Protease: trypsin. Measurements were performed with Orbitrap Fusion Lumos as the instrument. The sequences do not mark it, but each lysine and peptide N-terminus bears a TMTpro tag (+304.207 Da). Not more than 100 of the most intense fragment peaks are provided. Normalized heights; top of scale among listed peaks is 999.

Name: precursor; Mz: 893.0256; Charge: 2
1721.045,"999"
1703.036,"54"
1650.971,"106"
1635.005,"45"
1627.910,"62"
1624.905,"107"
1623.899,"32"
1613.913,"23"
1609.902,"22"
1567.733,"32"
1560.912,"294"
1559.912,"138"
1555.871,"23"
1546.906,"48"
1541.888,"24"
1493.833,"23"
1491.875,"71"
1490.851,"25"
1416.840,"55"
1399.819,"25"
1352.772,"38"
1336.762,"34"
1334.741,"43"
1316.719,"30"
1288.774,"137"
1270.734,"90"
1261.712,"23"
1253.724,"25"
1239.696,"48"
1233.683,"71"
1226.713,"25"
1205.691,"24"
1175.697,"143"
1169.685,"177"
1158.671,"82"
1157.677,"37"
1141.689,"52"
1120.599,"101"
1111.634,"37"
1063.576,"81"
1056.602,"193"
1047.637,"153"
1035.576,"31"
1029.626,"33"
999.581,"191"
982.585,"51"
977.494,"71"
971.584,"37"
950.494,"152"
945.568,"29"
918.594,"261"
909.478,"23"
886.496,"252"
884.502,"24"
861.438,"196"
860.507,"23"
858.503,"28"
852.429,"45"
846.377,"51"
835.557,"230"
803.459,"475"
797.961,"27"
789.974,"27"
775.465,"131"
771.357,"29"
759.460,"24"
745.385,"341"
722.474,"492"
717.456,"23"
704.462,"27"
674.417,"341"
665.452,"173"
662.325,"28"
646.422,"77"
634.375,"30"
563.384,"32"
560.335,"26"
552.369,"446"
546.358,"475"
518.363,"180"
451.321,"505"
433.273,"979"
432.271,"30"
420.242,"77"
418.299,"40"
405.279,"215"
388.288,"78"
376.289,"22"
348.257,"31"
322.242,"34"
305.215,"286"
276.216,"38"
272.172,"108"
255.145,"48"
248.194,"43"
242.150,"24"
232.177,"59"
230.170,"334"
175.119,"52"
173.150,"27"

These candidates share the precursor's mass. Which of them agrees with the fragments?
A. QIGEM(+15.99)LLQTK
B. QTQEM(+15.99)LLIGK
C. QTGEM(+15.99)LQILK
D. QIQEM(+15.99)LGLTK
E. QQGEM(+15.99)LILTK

The answer is D. Matched b and y ions by option: 8 for A, 4 for B, 4 for C, 18 for D and 8 for E.

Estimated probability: 99%
Ion assignments:
m/z 451.32: y1
m/z 552.37: y2
m/z 665.45: y3
m/z 722.47: y4
m/z 835.56: y5
m/z 982.59: y6
m/z 1111.63: y7
m/z 1239.70: y8
m/z 1352.77: y9
m/z 433.27: b1
m/z 546.36: b2
m/z 674.42: b3
m/z 803.46: b4
m/z 950.49: b5
m/z 1063.58: b6
m/z 1120.60: b7
m/z 1233.68: b8
m/z 1334.74: b9
m/z 704.46: y4-H2O
m/z 918.59: y6-CH4SO
m/z 1047.64: y7-CH4SO
m/z 1175.70: y8-CH4SO
m/z 1288.77: y9-CH4SO
m/z 886.50: b5-CH4SO
m/z 999.58: b6-CH4SO
m/z 1056.60: b7-CH4SO
m/z 1169.69: b8-CH4SO
m/z 1270.73: b9-CH4SO
m/z 1316.72: b9-H2O
m/z 405.28: a1
m/z 518.36: a2
m/z 646.42: a3
m/z 775.47: a4
m/z 1205.69: a8
m/z 242.15: internal IQ
m/z 305.22: intact tag